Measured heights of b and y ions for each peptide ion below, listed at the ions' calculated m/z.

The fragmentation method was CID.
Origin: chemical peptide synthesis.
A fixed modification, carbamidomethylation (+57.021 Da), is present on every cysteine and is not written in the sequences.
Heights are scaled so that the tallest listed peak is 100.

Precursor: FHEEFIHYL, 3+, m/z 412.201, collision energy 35
132.102 = 5% = y1
272.114 = 21% = b4^2
273.158 = 13% = y4^2
285.135 = 9% = b2
295.165 = 8% = y2
345.648 = 43% = b5^2
346.692 = 45% = y5^2
402.190 = 22% = b6^2
432.224 = 41% = y3
470.719 = 19% = b7^2
475.735 = 1% = y7^2
543.220 = 57% = b4
544.264 = 19% = y8^2
545.308 = 100% = y4
552.251 = 38% = b8^2
690.288 = 20% = b5
692.377 = 19% = y5

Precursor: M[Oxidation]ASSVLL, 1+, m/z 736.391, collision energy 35
219.080 = 4% = b2
245.186 = 2% = y2
306.112 = 11% = b3
393.144 = 4% = b4
431.286 = 5% = y4
492.212 = 54% = b5
518.318 = 4% = y5
589.356 = 3% = y6
605.296 = 100% = b6

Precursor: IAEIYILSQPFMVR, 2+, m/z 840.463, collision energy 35
274.187 = 4% = y2
314.171 = 3% = b3
405.228 = 5% = y3
427.255 = 2% = b4
432.723 = 1% = y7^2
489.265 = 2% = y8^2
545.807 = 2% = y9^2
552.296 = 3% = y4
590.318 = 14% = b5
627.339 = 1% = y10^2
649.349 = 100% = y5
683.881 = 4% = y11^2
703.403 = 34% = b6
748.403 = 9% = y12^2
777.408 = 40% = y6
783.921 = 7% = y13^2
816.487 = 41% = b7
864.440 = 52% = y7
903.519 = 12% = b8
977.524 = 27% = y8
1031.577 = 60% = b9
1090.608 = 15% = y9
1128.630 = 2% = b10
1253.671 = 11% = y10
1275.698 = 2% = b11
1366.755 = 3% = y11
1406.739 = 8% = b12
1505.807 = 9% = b13

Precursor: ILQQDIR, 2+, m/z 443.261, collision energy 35
175.119 = 8% = y1
227.175 = 30% = b2
288.203 = 43% = y2
330.177 = 35% = y5^2
355.234 = 13% = b3
386.719 = 37% = y6^2
403.230 = 8% = y3
483.293 = 3% = b4
531.289 = 29% = y4
598.320 = 31% = b5
659.347 = 100% = y5
711.404 = 4% = b6
772.431 = 9% = y6

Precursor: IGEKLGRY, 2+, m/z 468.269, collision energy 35
171.113 = 10% = b2
182.081 = 20% = y1
300.155 = 11% = b3
318.695 = 14% = y5^2
338.182 = 3% = y2
377.732 = 43% = b7^2
383.216 = 19% = y6^2
395.204 = 53% = y3
411.727 = 100% = y7^2
428.250 = 15% = b4
508.288 = 73% = y4
541.334 = 15% = b5
598.356 = 1% = b6
636.383 = 30% = y5
754.457 = 6% = b7
765.425 = 8% = y6
822.447 = 12% = y7

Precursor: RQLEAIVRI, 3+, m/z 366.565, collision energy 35
132.102 = 5% = y1
194.139 = 3% = y3^2
199.629 = 3% = b3^2
250.681 = 34% = y4^2
264.150 = 30% = b4^2
285.167 = 5% = b2
286.200 = 34% = y5^2
288.203 = 15% = y2
299.669 = 23% = b5^2
350.721 = 5% = y6^2
356.211 = 78% = b6^2
387.271 = 100% = y3
398.251 = 16% = b3
405.745 = 8% = b7^2
407.263 = 3% = y7^2
471.293 = 3% = y8^2
483.796 = 21% = b8^2
500.355 = 31% = y4
527.294 = 35% = b4
571.393 = 38% = y5
598.331 = 49% = b5
700.435 = 1% = y6
711.415 = 2% = b6

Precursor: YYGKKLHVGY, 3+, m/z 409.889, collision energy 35
182.081 = 19% = y1
239.103 = 11% = y2
320.676 = 1% = b5^2
327.134 = 12% = b2
338.171 = 6% = y3
358.708 = 2% = y6^2
377.218 = 2% = b6^2
384.155 = 1% = b3
422.756 = 2% = y7^2
445.748 = 16% = b7^2
451.266 = 100% = y8^2
475.230 = 3% = y4
495.282 = 19% = b8^2
523.793 = 33% = b9^2
532.798 = 84% = y9^2
588.314 = 3% = y5
716.409 = 4% = y6

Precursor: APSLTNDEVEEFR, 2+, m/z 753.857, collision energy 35
256.129 = 6% = b3
322.187 = 33% = y2
369.213 = 8% = b4
451.230 = 23% = y3
470.261 = 7% = b5
569.754 = 3% = y9^2
580.273 = 46% = y4
584.304 = 5% = b6
626.296 = 4% = y10^2
669.812 = 6% = y11^2
679.341 = 35% = y5
699.331 = 14% = b7
718.339 = 88% = y12^2
808.384 = 39% = y6
828.373 = 5% = b8
923.411 = 38% = y7
927.442 = 8% = b9
1037.453 = 69% = y8
1056.484 = 6% = b10
1138.501 = 100% = y9
1185.527 = 12% = b11
1251.585 = 21% = y10
1332.595 = 3% = b12
1338.617 = 31% = y11

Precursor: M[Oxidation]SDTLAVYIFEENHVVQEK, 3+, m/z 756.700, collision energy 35
235.075 = 5% = b2
276.155 = 1% = y2
301.679 = 2% = y5^2
350.102 = 5% = b3
370.208 = 1% = y6^2
404.214 = 3% = y3
427.230 = 2% = y7^2
451.149 = 5% = b4
491.751 = 1% = y8^2
503.282 = 6% = y4
556.273 = 3% = y9^2
564.233 = 6% = b5
602.351 = 5% = y5
629.807 = 14% = y10^2
635.271 = 13% = b6
686.349 = 5% = y11^2
734.339 = 6% = b7
739.410 = 22% = y6
767.880 = 36% = y12^2
817.415 = 42% = y13^2
833.875 = 2% = b14^2
853.453 = 100% = y7
883.409 = 2% = b15^2
897.402 = 4% = b8
909.475 = 45% = y15^2
932.943 = 3% = b16^2
959.999 = 56% = y16^2
982.495 = 4% = y8
996.972 = 2% = b17^2
1010.486 = 3% = b9
1017.513 = 63% = y17^2
1061.029 = 26% = y18^2
1111.538 = 3% = y9
1258.606 = 3% = y10
1286.597 = 1% = b11

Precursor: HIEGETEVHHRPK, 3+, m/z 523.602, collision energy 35
244.166 = 5% = y2
251.150 = 19% = b2
269.166 = 2% = y4^2
337.696 = 12% = y5^2
380.193 = 2% = b3
387.230 = 20% = y6^2
400.267 = 9% = y3
502.275 = 21% = y8^2
516.741 = 8% = b9^2
537.326 = 30% = y4
566.257 = 8% = b5
585.270 = 4% = b10^2
595.307 = 23% = y10^2
659.829 = 100% = y11^2
663.321 = 13% = b11^2
667.305 = 1% = b6
674.385 = 12% = y5
716.371 = 51% = y12^2
773.453 = 2% = y6
796.347 = 15% = b7
895.416 = 13% = b8
1032.474 = 3% = b9

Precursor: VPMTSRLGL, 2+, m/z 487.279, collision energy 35
197.128 = 4% = b2
328.169 = 1% = b3
389.218 = 4% = y7^2
421.731 = 4% = b8^2
429.217 = 15% = b4
437.744 = 100% = y8^2
458.309 = 1% = y4
545.341 = 6% = y5
646.388 = 15% = y6
672.350 = 1% = b6
777.429 = 16% = y7
842.455 = 1% = b8
874.482 = 3% = y8